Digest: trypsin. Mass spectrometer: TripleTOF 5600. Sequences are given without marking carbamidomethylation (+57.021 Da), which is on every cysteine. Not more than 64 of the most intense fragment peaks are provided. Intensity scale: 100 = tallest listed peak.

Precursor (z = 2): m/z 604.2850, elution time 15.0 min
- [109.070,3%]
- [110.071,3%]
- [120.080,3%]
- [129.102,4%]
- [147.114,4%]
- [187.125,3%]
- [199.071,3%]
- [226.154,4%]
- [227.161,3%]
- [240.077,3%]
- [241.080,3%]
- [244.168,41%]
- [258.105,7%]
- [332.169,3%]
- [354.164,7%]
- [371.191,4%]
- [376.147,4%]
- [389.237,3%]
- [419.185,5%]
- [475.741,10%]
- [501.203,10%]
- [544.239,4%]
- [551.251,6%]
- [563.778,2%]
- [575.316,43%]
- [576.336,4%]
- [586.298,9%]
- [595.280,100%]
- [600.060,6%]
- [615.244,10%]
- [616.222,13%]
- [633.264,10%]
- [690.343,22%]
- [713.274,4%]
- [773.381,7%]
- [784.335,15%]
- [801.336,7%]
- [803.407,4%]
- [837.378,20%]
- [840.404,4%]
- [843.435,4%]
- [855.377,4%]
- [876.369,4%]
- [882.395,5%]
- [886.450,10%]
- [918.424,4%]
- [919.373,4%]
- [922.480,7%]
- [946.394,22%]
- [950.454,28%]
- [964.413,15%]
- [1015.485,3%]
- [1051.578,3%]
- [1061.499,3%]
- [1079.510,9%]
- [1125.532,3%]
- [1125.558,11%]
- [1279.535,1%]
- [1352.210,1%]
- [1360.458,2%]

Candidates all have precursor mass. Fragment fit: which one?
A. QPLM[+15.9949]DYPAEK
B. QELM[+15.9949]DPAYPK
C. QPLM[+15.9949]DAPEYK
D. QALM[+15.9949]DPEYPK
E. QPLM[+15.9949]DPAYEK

Selected: B, QELM[+15.9949]DPAYPK. Match counts for b and y ions: 2 for A, 13 for B, 2 for C, 5 for D and 2 for E.

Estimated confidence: 0.99
Marked peaks:
  147.114 y1 +K
  244.168 y2 +P
  575.316 y5 +PAY
  690.343 y6 +D
  837.378 y7 +M[+15.9949]
  950.454 y8 +L
  475.741 y8(2+)
  1079.510 y9 +E
  258.105 b2 +QE
  371.191 b3 +L
  633.264 b5 +M[+15.9949]D
  801.336 b7 +PA
  964.413 b8 +Y
  129.102 y1-18
  226.154 y2-18
  773.381 y7-64
  1061.499 y9-18
  241.080 b2-17
  354.164 b3-17
  501.203 b4-17
  615.244 b5-18
  616.222 b5-17
  713.274 b6-17
  946.394 b8-18
  595.280 precursor-18(2+)